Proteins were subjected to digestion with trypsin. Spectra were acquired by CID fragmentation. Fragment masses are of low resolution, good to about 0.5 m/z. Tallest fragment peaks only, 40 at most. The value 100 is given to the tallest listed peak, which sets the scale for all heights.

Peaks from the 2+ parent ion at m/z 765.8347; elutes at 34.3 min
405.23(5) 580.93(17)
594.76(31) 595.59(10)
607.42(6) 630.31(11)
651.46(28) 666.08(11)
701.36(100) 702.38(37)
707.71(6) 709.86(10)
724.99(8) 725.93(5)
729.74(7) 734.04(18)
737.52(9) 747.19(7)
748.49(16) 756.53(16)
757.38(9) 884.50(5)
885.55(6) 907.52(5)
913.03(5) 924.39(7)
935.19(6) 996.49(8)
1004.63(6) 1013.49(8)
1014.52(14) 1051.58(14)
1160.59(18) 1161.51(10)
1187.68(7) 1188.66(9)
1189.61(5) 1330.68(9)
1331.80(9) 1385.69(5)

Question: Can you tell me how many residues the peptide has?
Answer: 13 amino acid residues.

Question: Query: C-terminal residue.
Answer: That is lysine (K).

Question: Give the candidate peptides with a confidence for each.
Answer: ISAVM[Oxidation]ENYSDEEK
Confidence: 0.99
Close rivals: none found

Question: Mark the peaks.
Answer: y3+ 405.23 | y9++ 580.93 | y5+ 607.42 | y10++ 630.31 | y11++ 666.08 | y7+ 884.50 | b8-NH3+ 907.52 | b8+ 924.39 | y8-NH3+ 996.49 | y8+ 1013.49 | y9+ 1160.59 | y9+ isotope 1161.51 | y11+ 1330.68 | y11+ isotope 1331.80